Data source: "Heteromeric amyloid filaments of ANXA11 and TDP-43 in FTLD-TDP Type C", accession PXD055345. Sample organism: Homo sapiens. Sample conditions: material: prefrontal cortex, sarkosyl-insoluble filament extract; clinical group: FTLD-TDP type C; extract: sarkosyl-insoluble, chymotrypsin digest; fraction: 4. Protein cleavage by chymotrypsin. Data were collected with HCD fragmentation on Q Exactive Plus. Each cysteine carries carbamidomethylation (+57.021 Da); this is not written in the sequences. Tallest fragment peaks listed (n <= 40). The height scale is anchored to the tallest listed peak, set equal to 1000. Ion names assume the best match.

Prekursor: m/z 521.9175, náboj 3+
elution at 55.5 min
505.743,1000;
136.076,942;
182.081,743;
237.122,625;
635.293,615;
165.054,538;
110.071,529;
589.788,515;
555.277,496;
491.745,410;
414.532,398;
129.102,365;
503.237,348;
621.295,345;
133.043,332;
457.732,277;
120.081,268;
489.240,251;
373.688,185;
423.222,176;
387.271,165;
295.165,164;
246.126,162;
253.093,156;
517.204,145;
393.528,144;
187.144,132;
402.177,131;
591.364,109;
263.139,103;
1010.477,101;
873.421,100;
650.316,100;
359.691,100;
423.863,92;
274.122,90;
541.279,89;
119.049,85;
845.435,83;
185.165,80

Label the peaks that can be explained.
[(182.081, "y1"), (295.165, "y2"), (650.316, "y10²⁺"), (402.177, "b3"), (517.204, "b4"), (873.421, "b7"), (1010.477, "b8"), (505.743, "b8²⁺"), (555.277, "b9²⁺"), (635.293, "b10²⁺"), (237.122, "a2"), (246.126, "int CL-CO"), (253.093, "int HD"), (274.122, "int CL"), (110.071, "Imm-H"), (133.043, "Imm-C(cam)"), (136.076, "Imm-Y")]

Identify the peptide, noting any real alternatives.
{"TYHDSRIHVCLY": "near certain"}